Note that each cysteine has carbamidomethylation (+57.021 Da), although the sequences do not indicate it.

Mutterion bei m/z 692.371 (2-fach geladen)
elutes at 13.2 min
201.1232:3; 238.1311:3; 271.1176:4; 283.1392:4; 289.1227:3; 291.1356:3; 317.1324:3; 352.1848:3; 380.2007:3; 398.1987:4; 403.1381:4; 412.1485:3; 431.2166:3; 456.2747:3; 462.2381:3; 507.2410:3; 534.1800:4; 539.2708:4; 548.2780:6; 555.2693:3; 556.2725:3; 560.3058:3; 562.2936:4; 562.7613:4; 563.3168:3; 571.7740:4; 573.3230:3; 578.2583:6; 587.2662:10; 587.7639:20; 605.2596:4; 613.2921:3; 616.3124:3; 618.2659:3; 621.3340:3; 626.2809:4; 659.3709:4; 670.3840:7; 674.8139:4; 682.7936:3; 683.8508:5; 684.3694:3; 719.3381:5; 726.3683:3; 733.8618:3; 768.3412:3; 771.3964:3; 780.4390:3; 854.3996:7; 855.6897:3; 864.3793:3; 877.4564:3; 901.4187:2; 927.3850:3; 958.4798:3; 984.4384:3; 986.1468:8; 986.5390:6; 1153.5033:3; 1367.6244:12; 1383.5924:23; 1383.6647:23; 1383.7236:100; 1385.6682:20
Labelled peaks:
y5: 560.3058
y6: 659.3709
y9: 986.5390
b4: 398.1987
b11^2: 562.2936
p-NH3^2: 683.8508
p: 1383.7236
ID: PGDKPMVVEGINK (tentative)
Observed mass: 1382.727 Da

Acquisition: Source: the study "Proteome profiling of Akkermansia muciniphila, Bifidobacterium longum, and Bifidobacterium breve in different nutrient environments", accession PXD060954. The sample was obtained from Akkermansia muciniphila ATCC BAA-835. Recorded for this sample: strain: ATCC BAA-835; treatment: monoculture; medium: BHI base medium; material: cell pellet; time: 24 h. The proteins were cleaved with trypsin. Run on timsTOF Pro.